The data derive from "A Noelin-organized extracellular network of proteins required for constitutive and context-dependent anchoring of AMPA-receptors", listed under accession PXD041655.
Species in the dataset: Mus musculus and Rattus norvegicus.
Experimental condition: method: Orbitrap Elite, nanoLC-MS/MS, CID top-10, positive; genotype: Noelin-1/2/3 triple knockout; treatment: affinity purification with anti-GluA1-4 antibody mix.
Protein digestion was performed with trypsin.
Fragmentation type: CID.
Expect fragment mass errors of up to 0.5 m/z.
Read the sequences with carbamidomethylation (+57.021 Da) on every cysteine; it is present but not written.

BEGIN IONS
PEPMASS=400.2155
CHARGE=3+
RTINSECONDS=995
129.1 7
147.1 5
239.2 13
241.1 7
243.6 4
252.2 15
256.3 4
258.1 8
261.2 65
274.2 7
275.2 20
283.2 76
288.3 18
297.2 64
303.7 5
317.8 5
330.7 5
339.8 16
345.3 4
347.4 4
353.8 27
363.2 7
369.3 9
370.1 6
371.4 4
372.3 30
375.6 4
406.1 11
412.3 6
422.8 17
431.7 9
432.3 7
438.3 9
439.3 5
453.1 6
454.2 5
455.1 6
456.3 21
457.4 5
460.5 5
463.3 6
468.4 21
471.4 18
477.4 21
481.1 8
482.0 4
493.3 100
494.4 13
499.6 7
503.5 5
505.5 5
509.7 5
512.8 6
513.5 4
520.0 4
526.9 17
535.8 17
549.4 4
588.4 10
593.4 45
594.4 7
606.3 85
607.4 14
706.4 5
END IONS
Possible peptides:
1) TRPTHLSCVK	0.99
Mods: only the fixed ones; Calculated mass: 1197.6288 Da; Intensity explained: 60%; Backbone bonds with an ion: 9 of 9; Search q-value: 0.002; Neutral mass: 1197.625 Da; Termini: one end was not made by the enzyme; Residues the ladder does not order: none
Fragment matches: 147.1 is y1, 406.1 is y3, 493.3 is y4, 606.3 is y5, 303.7 is y5++, 372.3 is y6++, 422.8 is y7++, 471.4 is y8++, 549.4 is y9++, 258.1 is b2, 456.3 is b4, 593.4 is b5, 297.2 is b5++, 706.4 is b6, 353.8 is b6++, 477.4 is b8++, 526.9 is b9++, 588.4 is y5-H2O, 241.1 is b2-NH3, 438.3 is b4-H2O, 288.3 is b5-H2O++, 468.4 is b8-H2O++, 457.4 is b4 13C, 494.4 is y4 13C, 594.4 is b5 13C, 607.4 is y5 13C